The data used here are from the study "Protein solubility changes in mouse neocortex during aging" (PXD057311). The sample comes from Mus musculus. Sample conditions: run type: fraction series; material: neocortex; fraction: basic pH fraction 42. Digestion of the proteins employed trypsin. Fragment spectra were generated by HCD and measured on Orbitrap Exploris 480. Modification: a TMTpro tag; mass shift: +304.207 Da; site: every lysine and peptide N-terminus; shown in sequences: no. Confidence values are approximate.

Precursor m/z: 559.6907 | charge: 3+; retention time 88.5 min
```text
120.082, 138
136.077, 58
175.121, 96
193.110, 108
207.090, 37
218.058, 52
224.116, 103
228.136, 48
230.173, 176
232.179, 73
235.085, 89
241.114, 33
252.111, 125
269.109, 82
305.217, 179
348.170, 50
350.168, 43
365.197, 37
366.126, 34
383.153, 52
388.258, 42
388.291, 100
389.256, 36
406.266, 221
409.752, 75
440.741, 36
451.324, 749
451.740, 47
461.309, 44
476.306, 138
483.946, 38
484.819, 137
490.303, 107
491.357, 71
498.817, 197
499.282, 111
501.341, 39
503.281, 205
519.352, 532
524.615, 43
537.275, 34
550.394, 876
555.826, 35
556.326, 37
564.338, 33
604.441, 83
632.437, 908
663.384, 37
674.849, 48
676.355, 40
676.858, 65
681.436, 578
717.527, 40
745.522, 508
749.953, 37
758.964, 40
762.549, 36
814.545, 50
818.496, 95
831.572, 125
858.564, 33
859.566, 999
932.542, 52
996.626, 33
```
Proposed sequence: TLLLNHMVK 99%
PTMs: only the fixed ones
Formula: C64[13C]14H135N15[15N]4O18S
Matched intensity: 75%
Protein: Transforming growth factor-beta-induced protein ig-h3 (Tgfbi, P82198)
Location: 433-441
Organism: Mus musculus
Neutral mass: 1676.050 Da
Stretches of unproven order: none
Fragment annotation: 224.12 = int NH-CO, 228.14 = int LN, 241.11 = int HM-CO, 252.11 = int NH, 269.11 = int HM, 305.22 = intact tag, 365.20 = int LNH, 383.15 = int NHM, 406.27 = b1, 409.75 = y4 2+, 451.32 = y1, 490.30 = b6-NH3 2+, 491.36 = a2, 498.82 = b6 2+, 501.34 = b2-H2O, 519.35 = b2, 550.39 = y2, 555.83 = b7-NH3 2+, 556.33 = b7-NH3 2+ isotope, 564.34 = b7 2+, 604.44 = a3, 632.44 = b3, 681.44 = y3, 717.53 = a4, 745.52 = b4, 818.50 = y4, 831.57 = a5, 859.57 = b5, 932.54 = y5, 996.63 = b6